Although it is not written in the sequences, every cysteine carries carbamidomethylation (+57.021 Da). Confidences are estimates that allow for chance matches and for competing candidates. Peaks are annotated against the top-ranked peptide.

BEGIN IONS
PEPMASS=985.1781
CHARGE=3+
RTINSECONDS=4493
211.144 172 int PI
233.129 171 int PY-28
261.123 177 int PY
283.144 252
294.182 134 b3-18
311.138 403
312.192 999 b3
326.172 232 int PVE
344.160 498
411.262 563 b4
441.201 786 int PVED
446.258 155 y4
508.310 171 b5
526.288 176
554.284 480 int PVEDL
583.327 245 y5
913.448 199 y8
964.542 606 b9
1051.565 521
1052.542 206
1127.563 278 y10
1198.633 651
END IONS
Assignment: TPIVPVEDLPYTLSMVATIDSQHGIEK
Estimated probability: 90%
Precursor error: -1.0 ppm | Intensity explained: 66% | Bond coverage: 8 of 26 | Protein: von Willebrand factor A domain-containing protein 5A (VWA5A, O00534) | Protein positions: 168-194

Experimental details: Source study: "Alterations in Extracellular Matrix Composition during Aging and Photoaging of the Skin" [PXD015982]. Taxon: Homo sapiens. Sample conditions: material: skin, forearm (sun-exposed); extract: cellular fraction (NaCl/CHAPS). The proteins were cleaved with trypsin. Acquisition instrument: LTQ Orbitrap Velos.